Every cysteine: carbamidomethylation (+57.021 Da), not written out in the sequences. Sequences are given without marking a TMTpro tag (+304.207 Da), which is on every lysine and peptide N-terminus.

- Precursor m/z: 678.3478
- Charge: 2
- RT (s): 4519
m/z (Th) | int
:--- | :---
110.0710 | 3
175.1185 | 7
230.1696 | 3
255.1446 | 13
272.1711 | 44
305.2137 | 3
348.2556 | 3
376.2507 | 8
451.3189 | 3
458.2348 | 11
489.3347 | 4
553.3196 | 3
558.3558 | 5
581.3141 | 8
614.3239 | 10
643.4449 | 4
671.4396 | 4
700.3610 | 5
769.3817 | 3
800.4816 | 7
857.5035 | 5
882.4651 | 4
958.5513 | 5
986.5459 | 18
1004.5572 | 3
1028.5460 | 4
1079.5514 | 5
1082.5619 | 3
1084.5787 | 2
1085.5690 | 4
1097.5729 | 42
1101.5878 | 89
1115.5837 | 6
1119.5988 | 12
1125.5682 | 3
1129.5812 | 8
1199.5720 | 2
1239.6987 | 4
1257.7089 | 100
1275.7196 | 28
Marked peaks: 175.12 (y1); 255.14 (y2-NH3); 272.17 (y2); 305.21 (intact tag); 348.26 (a1); 376.25 (b1); 458.23 (y4); 489.33 (b2); 558.36 (b3-H3PO4); 671.44 (b4-H3PO4); 700.36 (y6); 769.38 (y7-H3PO4); 800.48 (b5-H3PO4); 857.50 (b6-H3PO4); 882.47 (y8-H3PO4); 986.55 (b7-H3PO4)
Plausible peptides:
* AIS(ph)LEGEPR (confidence 99%)
Mods: phosphorylation on S3; Matched intensity: 29%; Neutral mass: 1354.681 Da

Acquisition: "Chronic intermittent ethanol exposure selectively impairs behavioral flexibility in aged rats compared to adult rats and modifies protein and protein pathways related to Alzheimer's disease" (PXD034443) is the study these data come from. The specimen is from Rattus norvegicus. Experimental condition: material: hippocampus; time: aged (70 weeks old at start); extract: phosphopeptide enrichment; tmt mix: ethanol gavage and water gavage rats; fraction: 4. Proteins were subjected to digestion with trypsin. Data acquired on Q Exactive HF.